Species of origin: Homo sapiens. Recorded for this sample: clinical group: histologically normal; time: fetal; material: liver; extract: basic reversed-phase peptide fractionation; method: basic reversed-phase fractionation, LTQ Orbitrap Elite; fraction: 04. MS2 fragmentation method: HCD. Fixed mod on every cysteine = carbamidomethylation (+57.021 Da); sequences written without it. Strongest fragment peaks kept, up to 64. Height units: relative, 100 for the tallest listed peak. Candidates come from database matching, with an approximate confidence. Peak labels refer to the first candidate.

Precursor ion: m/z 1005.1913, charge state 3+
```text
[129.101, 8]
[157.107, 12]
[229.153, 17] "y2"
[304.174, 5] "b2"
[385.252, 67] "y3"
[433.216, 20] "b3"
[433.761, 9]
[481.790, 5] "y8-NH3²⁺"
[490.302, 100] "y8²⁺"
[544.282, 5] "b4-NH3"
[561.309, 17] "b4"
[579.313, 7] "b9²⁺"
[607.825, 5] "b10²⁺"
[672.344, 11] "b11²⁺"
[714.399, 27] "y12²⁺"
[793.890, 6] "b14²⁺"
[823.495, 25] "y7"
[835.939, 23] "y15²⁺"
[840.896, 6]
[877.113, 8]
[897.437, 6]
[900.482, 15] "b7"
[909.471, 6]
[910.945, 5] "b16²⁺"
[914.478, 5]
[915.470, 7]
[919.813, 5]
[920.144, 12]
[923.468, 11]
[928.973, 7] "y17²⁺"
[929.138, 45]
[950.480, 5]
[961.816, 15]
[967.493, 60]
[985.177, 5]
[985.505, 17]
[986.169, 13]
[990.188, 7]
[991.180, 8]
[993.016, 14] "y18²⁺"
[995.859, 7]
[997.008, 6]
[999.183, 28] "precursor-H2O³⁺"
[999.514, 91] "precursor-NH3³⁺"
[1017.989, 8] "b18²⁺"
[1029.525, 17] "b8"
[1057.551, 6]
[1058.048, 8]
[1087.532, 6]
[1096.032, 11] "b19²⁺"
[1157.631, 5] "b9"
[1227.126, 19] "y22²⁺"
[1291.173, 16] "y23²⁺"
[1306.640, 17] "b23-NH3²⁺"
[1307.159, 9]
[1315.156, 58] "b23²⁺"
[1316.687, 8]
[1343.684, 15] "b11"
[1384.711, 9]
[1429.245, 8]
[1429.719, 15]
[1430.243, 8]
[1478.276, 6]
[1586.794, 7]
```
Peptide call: RFEKPLEEKGEGGEFSVDRPIIDRPI
Probability correct: 0.99
Lower-ranked matches: none found
Precursor mass error: -4.9 ppm; Intensity explained: 64%; Order not shown by the fragments: R1-F2, P5-E7, G12-E14, F15-S16, V17-D18, P20-D23, P25-I26